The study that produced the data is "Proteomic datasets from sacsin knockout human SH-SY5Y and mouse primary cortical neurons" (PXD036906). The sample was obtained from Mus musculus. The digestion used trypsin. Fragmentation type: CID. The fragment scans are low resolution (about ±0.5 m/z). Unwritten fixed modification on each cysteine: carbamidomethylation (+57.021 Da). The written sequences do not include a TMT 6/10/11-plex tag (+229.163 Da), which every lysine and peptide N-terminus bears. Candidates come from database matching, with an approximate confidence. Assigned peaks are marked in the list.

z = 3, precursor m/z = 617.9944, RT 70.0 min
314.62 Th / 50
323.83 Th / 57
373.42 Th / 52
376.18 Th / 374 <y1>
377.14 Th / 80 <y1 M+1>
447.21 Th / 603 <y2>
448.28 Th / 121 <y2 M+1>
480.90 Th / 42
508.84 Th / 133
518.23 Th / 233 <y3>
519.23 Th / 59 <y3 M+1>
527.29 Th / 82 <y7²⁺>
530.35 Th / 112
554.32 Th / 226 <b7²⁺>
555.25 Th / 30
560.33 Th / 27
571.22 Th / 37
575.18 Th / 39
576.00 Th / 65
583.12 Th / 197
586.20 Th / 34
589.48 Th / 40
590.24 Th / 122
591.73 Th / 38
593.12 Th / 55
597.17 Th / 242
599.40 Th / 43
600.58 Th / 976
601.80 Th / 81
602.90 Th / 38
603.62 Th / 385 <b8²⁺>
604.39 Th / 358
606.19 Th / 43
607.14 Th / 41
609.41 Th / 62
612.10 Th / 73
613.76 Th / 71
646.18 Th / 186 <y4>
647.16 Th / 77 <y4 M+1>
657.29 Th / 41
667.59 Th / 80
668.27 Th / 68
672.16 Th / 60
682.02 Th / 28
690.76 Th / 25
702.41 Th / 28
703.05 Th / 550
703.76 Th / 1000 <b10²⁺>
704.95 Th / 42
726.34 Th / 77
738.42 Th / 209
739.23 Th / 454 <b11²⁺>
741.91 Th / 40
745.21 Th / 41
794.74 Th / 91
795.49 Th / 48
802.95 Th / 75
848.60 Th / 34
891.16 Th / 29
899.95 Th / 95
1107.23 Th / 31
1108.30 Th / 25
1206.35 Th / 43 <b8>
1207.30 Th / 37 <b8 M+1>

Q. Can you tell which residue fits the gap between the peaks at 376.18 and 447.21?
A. A difference of 71.03 is observed; it matches alanine (A), residue mass 71.04.

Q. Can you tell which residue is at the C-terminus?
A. K (lysine).

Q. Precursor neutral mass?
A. 1850.961 Da, found by subtracting 1.00728 from the m/z and multiplying the difference by 3.

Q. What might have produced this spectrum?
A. ETDQPCFVQAAK
Probability: 0.99

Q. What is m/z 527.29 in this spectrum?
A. Assignment for m/z 527.29: y7²⁺, i.e. the last 7 residues (CFVQAAK), charge 2+.

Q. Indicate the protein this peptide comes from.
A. Tripartite motif-containing protein 46 (Trim46, Q7TNM2), residues 372 to 383.

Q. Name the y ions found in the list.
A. y1, y2, y3, y4 and y7.

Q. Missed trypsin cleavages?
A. Count: 0.